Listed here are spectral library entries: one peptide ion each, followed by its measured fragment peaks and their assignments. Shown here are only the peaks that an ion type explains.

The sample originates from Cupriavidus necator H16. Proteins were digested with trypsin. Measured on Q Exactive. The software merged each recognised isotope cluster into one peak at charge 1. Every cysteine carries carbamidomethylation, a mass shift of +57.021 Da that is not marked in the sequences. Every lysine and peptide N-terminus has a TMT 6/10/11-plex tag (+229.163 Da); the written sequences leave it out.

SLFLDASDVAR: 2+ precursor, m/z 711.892
112.088[4] "imm R-NH3", 120.082[8] "imm F", 158.093[9] "y1-NH3", 175.120[38] "y1", 229.131[7] "y2-NH3", 230.172[53] "tag ion", 246.157[5] "y2", 274.105[3] "internal DAS"
289.209[7] "a1", 317.204[17] "b1", 402.293[6] "a2", 430.288[12] "b2", 549.362[4] "a3", 577.357[16] "b3", 618.322[30] "y6", 733.349[4] "y7"
805.468[28] "b5", 846.434[5] "y8", 876.505[6] "b6", 993.503[8] "y9", 1078.564[22] "b8", 1106.588[5] "y10", 1177.630[3] "b9", 1422.783[100] "parent"
Posterior probability: 99%

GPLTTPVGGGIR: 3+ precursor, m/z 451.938
112.088[9] "imm R-NH3", 158.093[60] "y1-NH3", 175.120[72] "y1", 230.171[53] "tag ion", 442.243[9] "y5-NH3", 459.269[100] "y5", 469.335[11] "a3", 497.331[18] "b3"
558.338[15] "y6", 580.368[23] "b4-H2O", 598.377[11] "b4", 655.396[68] "y7"
Posterior probability: 99%

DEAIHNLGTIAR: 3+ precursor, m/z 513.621
102.056[2] "imm E", 110.072[100] "imm H", 112.088[2] "imm R-NH3", 158.093[5] "y1-NH3", 159.078[1] "internal GT", 175.120[16] "y1", 200.140[3] "internal NL-CO", 228.135[2] "internal NL"
229.131[5] "y2-NH3", 230.171[12] "tag ion", 246.157[2] "y2", 252.110[6] "internal HN", 254.151[3] "internal LGT-H2O", 272.161[2] "internal LGT", 345.199[6] "b1", 359.242[2] "y3"
446.248[4] "a2", 460.290[2] "y4", 474.241[20] "b2", 517.312[16] "y5", 545.279[46] "b3", 630.396[9] "y6", 658.362[37] "b4", 727.411[6] "y7-NH3"
744.438[20] "y7", 767.429[5] "a5", 795.423[16] "b5", 864.474[5] "y8-NH3", 881.498[7] "y8", 909.466[11] "b6", 1079.571[2] "b8", 1162.603[2] "b9-H2O"
Posterior probability: 99%

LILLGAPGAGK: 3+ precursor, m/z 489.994
143.119[7] "internal LG-CO", 155.083[36] "internal PG", 171.114[4] "internal LG", 226.120[11] "internal GAP", 230.172[61] "tag ion", 315.261[20] "a1", 343.256[47] "b1", 376.278[22] "y1"
428.346[7] "a2", 433.300[46] "y2", 456.341[53] "b2", 504.337[35] "y3", 541.429[4] "a3", 561.359[100] "y4", 569.425[71] "b3", 658.412[84] "y5"
682.510[24] "b4", 739.531[82] "b5", 782.571[8] "a6", 810.568[20] "b6"
Posterior probability: 99%